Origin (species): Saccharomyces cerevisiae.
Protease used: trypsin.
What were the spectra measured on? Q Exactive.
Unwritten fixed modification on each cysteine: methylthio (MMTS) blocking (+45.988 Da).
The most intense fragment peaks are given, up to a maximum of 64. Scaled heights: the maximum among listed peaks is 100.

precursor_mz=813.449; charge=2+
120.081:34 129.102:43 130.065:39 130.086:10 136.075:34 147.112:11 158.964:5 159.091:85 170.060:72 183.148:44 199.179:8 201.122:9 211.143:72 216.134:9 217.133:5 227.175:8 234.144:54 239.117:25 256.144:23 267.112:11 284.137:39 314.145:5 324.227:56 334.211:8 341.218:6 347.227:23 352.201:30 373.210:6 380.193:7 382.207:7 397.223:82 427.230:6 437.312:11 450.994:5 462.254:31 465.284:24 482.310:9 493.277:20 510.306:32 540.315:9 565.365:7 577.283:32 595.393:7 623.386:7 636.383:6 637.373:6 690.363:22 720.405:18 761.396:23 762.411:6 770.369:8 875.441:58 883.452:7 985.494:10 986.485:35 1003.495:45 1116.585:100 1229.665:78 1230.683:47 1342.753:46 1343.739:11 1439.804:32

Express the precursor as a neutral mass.
It is 1624.883 Da, since (m/z − 1.00728) × 2 gives that value.

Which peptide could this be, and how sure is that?
WPIIIQNAIDDLSK (prob. 99%)

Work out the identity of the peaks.
y1-H2O = 129.102; y1-NH3 = 130.086; y1 = 147.112; immonium W = 159.091; internal-PI-CO = 183.148; internal-II-CO = 199.179; internal-LS = 201.122; internal-PI = 211.143; y2-H2O = 216.134; internal-II = 227.175; y2 = 234.144; a2 = 256.144; b2 = 284.137; internal-QNA = 314.145; internal-PII = 324.227; y3 = 347.227; b3 = 397.223; internal-IQNA = 427.230; internal-PIII = 437.312; y4 = 462.254; a4 = 482.310; b4 = 510.306; internal-PIIIQ = 565.365; y5 = 577.283; a5 = 595.393; b5 = 623.386; y6 = 690.363; y13++ = 720.405; y7 = 761.396; y8 = 875.441; y9-H2O = 985.494; y9-NH3 = 986.485; y9 = 1003.495; y10 = 1116.585; y11 = 1229.665; y12 = 1342.753; y13 = 1439.804

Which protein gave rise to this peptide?
Damage-control phosphatase YMR027W (YMR027W, Q04371), residues 24 to 37.